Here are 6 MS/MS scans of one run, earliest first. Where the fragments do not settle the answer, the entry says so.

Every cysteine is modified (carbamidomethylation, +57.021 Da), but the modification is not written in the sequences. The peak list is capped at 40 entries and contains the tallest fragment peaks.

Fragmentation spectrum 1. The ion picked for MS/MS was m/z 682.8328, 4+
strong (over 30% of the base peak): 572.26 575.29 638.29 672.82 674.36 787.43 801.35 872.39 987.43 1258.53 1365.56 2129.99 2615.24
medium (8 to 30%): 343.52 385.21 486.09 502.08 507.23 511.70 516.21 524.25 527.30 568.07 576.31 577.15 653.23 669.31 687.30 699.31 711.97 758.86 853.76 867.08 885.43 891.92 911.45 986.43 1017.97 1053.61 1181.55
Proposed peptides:
* IGVVETPHLGMEHQTINAYGNEYR | 90%
Error: -2.0 ppm; Residues the ladder does not order: G2-T6, P7-I16, G20-R24
Marked peaks:
ion	m/z
y5	638.29
y6	801.35
y7	872.39
y8	986.43
y18	2129.99
y23	2615.24
internal GVVE	385.21

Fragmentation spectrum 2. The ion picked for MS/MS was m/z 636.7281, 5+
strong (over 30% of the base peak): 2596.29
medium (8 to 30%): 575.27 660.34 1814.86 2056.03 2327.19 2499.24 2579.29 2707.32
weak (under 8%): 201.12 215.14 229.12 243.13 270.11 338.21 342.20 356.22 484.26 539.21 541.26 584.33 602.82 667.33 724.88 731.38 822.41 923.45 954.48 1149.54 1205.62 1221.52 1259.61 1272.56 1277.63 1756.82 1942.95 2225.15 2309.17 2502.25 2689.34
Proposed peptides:
* VEILEPGDTGLIKGDHLDKPEFDKEQEK | 90%
Error: +0.2 ppm; Residues the ladder does not order: V1-E2, L4-E5, G7-D8, G10-L11, G14-D18, P20-E21, F22-K28
Marked peaks:
ion	m/z
y7	923.45
y9	1149.54
y9++	575.27
y10	1277.63
y15	1814.86
y16	1942.95
y17	2056.03
y20	2327.19
y22	2499.24
y23	2596.29
b2	229.12
b3	342.20
b5	584.33
b9	954.48
y10-H2O	1259.61
y20-H2O	2309.17
y23-NH3	2579.29
y24-H2O	2707.32
b23-NH3	2502.25
a2	201.12
internal PGD	270.11
internal EIL-H2O	338.21
internal EIL	356.22
internal PGDTGL	541.26

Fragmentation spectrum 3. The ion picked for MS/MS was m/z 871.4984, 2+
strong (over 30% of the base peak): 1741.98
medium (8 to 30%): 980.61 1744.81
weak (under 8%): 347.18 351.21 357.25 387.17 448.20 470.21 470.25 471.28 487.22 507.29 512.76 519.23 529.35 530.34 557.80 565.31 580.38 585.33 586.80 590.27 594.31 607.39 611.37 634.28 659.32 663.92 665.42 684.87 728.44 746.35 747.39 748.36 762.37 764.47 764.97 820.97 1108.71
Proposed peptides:
* TDAGAAFKPVGVVTAPLK | 90%
Error: +2.8 ppm; Residues the ladder does not order: D2-A5, P9-V12, V13-A15, P16-K18
Marked peaks:
ion	m/z
y3	357.25
y10	980.61
y11	1108.71
y13++	663.92
y17++	820.97
b6	487.22
b7	634.28
b8	762.37
b12++	557.80
y6-NH3	611.37
b15-NH3++	684.87
p	1741.98

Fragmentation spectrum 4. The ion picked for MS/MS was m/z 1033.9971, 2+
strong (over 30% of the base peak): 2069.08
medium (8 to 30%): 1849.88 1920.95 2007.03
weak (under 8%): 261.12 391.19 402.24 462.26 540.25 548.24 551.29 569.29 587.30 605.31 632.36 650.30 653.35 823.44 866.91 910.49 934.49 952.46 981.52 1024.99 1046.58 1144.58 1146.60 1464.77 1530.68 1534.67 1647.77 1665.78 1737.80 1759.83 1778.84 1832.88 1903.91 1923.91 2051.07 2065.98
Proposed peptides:
* ALMHSLGLSAYSGETM(ox)LAAQ | 99%
Error: -0.8 ppm; Residues the ladder does not order: A1-S5, G7-L8, S12-M16
Marked peaks:
ion	m/z
y4	402.24
b5	540.25
b6	653.35
b8	823.44
b9	910.49
b10	981.52
b11	1144.58
b16	1665.78
b17	1778.84
b18	1849.88
b19	1920.95
b16-H2O	1647.77
p-H2O++	1024.99

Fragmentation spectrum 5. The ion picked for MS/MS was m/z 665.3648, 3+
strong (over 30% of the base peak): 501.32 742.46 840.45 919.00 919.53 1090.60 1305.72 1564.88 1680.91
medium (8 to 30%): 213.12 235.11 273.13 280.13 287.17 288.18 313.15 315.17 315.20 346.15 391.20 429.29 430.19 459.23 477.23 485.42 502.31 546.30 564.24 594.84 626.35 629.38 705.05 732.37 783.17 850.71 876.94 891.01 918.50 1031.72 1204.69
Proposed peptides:
* SAGVDFITIGQYLQPTRK | 90%
Error: +4.7 ppm; Residues the ladder does not order: S1-A2, G3-V4, F6-I9, G10-Y12, P15-K18
Marked peaks:
ion	m/z
y4	501.32
y5	629.38
y6	742.46
y9	1090.60
y13	1564.88
y14++	840.45
y16++	918.50
b4	315.17
b5	430.19
a4	287.17
internal DFIT	477.23

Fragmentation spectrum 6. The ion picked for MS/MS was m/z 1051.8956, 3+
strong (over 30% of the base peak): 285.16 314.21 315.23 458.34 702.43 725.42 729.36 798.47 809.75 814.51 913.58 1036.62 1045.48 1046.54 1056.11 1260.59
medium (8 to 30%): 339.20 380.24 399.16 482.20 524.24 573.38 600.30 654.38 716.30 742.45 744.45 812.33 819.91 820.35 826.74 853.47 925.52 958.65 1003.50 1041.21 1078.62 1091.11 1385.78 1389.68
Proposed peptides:
* GLGNADFDLAASQPVSIIQDEVVLENVVLK | 60%
Marked peaks:
ion	m/z
y4	458.34
y7	814.51
y8	913.58
b13	1260.59
internal SII	314.21

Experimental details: Sample from Caulobacter vibrioides NA1000. Sample details: strain: NA1000; material: whole cells. Protein cleavage by trypsin. Spectrometer: timsTOF Pro.